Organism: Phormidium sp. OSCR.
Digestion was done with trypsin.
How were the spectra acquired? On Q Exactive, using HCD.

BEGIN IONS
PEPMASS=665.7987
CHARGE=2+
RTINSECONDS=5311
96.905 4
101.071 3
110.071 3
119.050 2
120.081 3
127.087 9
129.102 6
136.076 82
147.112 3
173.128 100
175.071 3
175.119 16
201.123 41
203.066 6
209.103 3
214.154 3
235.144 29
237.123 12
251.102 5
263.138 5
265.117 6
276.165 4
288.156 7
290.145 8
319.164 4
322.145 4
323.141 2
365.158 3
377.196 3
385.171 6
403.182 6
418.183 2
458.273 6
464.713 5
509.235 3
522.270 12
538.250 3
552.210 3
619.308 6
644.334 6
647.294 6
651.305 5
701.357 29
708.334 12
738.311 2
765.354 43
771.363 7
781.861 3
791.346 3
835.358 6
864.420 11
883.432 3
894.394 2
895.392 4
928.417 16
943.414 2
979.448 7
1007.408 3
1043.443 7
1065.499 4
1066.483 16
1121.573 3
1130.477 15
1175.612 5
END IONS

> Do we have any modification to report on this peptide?
Yes, namely oxidation on M11.

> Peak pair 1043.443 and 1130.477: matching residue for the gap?
Taking the difference yields 87.034, in agreement with serine (S), residue mass 87.032.

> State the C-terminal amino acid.
Arginine, symbol R.

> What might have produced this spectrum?
SLSDYGGESLM(ox)R (0.99)

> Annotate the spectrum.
{"173.128": "a2+", "136.076": "Imm-Y", "765.354": "y7+", "201.123": "b2+", "701.357": "y7-CH4SO+", "175.119": "y1+", "928.417": "y8+", "1066.483": "y10-CH4SO+", "1130.477": "y10+", "522.270": "y4+", "708.334": "y6+", "864.420": "y8-CH4SO+", "288.156": "b3+", "1043.443": "y9+", "979.448": "y9-CH4SO+", "385.171": "b4-H2O+", "644.334": "y6-CH4SO+", "403.182": "b4+", "203.066": "internal SD", "458.273": "y4-CH4SO+", "464.713": "y8++", "175.071": "internal SD-CO"}

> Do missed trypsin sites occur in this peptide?
None present.